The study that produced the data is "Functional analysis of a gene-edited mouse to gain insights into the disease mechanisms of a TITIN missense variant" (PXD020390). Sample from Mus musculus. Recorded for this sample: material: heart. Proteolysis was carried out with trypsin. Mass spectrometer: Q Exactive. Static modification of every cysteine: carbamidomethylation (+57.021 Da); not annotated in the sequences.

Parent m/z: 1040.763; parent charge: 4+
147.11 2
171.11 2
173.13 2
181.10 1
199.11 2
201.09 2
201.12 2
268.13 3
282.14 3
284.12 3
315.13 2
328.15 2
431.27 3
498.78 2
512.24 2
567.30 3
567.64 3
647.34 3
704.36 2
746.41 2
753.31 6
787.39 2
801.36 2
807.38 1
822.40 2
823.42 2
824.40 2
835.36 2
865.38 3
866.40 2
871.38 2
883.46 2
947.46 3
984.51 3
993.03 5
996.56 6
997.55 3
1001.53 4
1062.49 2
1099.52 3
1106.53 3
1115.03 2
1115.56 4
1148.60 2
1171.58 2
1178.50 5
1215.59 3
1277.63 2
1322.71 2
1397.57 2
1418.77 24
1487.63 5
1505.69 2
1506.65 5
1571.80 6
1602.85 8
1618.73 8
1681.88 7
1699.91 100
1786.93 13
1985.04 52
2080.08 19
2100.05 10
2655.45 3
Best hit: AENEAGVGHPSEPTEILSIEDPTSPPSPPLDLHVTDAGRK
Confidence: very likely, 90%
Also possible: none in contention
Mods: none
Elemental formula: C179H283N49O65
Explained intensity: 74%
Protein match: Titin (Ttn, A2ASS6)
Location: 16049-16088
Precursor neutral mass: 4159.023 Da
Fragment assignments: 147.11 = y1; 431.27 = y4; 647.34 = y6; 746.41 = y7; 996.56 = y9; 498.78 = y9 2+; 1418.77 = y13; 1602.85 = y15; 1699.91 = y16; 1786.93 = y17; 1985.04 = y19; 993.03 = y19 2+; 2100.05 = y20; 1171.58 = y22 2+; 2655.45 = y25; 201.09 = b2; 315.13 = b3; 865.38 = b9; 1178.50 = b12; 1618.73 = b16; 866.40 = b17 2+; 1681.88 = y16-H2O; 984.51 = y19-NH3 2+; 1106.53 = y21-NH3 2+; 1487.63 = b15-H2O; 801.36 = b16-NH3 2+; 171.11 = internal-PT-CO; 173.13 = internal-LS-CO; 181.10 = internal-PT-H2O; 199.11 = internal-PT; 201.12 = internal-LS; 282.14 = internal-SPP; 512.24 = internal-PSEPT